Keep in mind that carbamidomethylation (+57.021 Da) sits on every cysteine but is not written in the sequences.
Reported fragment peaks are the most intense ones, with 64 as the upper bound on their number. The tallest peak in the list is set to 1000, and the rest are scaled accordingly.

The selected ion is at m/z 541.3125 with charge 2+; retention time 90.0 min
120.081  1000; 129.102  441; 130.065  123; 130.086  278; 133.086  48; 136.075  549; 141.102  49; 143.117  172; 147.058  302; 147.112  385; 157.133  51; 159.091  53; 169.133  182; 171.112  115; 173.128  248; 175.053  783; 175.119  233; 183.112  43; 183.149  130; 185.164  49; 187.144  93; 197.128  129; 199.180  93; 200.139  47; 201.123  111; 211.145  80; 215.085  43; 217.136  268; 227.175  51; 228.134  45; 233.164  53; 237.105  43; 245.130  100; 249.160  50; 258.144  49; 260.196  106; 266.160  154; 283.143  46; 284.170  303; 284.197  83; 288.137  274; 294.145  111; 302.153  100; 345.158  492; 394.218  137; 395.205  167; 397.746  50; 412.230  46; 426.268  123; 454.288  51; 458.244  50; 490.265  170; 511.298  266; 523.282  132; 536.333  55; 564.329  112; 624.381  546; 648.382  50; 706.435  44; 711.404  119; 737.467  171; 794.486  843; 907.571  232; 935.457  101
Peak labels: 129.102 = y1-H2O, 130.086 = y1-NH3, 143.117 = LG-CO internal, 147.058 = a1, 147.112 = y1, 171.112 = LG internal, 175.053 = b1, 199.180 = IL-CO internal, 200.139 = VQ-CO internal, 227.175 = IL internal, 228.134 = VQ internal, 266.160 = y2-H2O, 284.170 = y2, 284.197 = LGI internal, 288.137 = b2, 345.158 = b3, 394.218 = y3-H2O, 395.205 = y3-NH3, 397.746 = y7^2, 412.230 = y3, 454.288 = y8^2, 458.244 = b4, 511.298 = y4, 624.381 = y5, 737.467 = y6, 794.486 = y7, 907.571 = y8
Possible sequences:
1. (carb)-MLGILVQHK (confidence 0.99)
PTMs: carbamylation on the N-terminus; Formula: C48H84N14O12S; Precursor mass error: -0.9 ppm; Explained intensity: 57%; Protein match: D-glutamate cyclase, mitochondrial (DGLUCY, Q7Z3D6); Species: Homo sapiens; Observed mass: 1080.610 Da; Residues whose order the peaks leave open: none

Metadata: The origin of the sample is Homo sapiens. Experimental condition: run type: fraction series; strain: HEK293; material: cells; dose: 1 mg peptide; fraction: 06. Digestion protease: trypsin. These are HCD spectra.